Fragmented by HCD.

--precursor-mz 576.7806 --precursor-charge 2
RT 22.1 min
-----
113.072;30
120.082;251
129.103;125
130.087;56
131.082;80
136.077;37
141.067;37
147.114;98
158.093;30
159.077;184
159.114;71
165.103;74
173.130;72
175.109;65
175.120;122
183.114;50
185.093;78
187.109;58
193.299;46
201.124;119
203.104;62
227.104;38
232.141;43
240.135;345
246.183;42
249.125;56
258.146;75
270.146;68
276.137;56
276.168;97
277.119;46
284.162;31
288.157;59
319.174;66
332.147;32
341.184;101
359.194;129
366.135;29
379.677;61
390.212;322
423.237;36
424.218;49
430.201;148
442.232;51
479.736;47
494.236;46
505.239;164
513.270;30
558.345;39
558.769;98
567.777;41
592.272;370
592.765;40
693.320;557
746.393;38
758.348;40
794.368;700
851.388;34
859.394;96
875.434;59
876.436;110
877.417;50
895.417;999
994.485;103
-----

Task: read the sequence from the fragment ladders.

Precursor at m/z 576.7806 and 2+, hence neutral mass 1151.547 Da.

Take water plus a proton (19.018) as the start and read the y series from the C-terminus:
y1 175.120: +156.102 = R
y2 232.141: +57.021 = G
y3 319.174: +87.033 = S
y4 390.212: +71.038 = A
y5 505.239: +115.027 = maybe D
y6 592.272: +87.033 = S
y7 693.320: +101.048 = T
y8 794.368: +101.048 = T
y9 895.417: +101.049 = T
y10 994.485: +99.068 = V
End of the y ladder to MH+: 158.07 = possibly A + S, or G + T

b series, reading in from the N-terminus, initial value a proton (1.007):
b2 159.077: +158.070 = possibly A + S, or G + T
b3 258.146: +99.069 = V
b4 359.194: +101.048 = T

Partial sequence: [gap 158.070]VTTTS[gap 115.027]ASGR.

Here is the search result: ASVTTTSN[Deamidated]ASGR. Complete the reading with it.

158.070 Da is AS, whose residues add up to 158.069.
115.027 Da is N[Deamidated], whose residues add up to 115.027.
Its calculated mass is 1151.542 Da, and the precursor gives 1151.547.

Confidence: 0.99
Labelled peaks: 131.082 (a(2)), 141.067 (b(2)-H2O), 158.093 (y(1)-NH3), 159.077 (b(2)), 159.114 (internal SV-CO), 173.130 (internal VT-CO), 175.109 (internal TT-CO), 175.120 (y(1)), 183.114 (internal VT-H2O), 185.093 (internal TT-H2O), 187.109 (internal SV), 201.124 (internal VT), 203.104 (internal TT), 232.141 (y(2)), 240.135 (b(3)-H2O), 258.146 (b(3)), 270.146 (internal SVT-H2O), 288.157 (internal SVT), 319.174 (y(3)), 341.184 (b(4)-H2O), 359.194 (b(4)), 390.212 (y(4)), 442.232 (b(5)-H2O), 505.239 (y(5)), 567.777 (precursor-H2O++), 592.272 (y(6)), 693.320 (y(7)), 794.368 (y(8)), 895.417 (y(9)), 994.485 (y(10))